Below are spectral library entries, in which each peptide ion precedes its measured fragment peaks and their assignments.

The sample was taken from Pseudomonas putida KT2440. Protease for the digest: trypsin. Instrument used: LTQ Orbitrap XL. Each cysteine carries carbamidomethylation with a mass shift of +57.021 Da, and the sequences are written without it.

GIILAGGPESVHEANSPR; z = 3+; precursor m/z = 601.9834
143.12;34 [a2]
171.11;24 [b2]
199.18;20 [internal-II-CO]
227.18;4 [internal-II]
239.17;3
242.15;3 [internal-LAG]
284.20;60 [b3]
355.23;12 [internal-ILAG]
405.69;3 [y7(2+)]
544.28;15 [y5]
611.79;35 [y11(2+)]
640.31;22 [y12(2+)]
668.82;86 [y13(2+)]
673.33;17 [y6]
704.33;100 [y14(2+)]
760.87;36 [y15(2+)]
810.39;60 [y7]
909.45;11 [y8]
996.49;12 [y9]
Probability: 0.99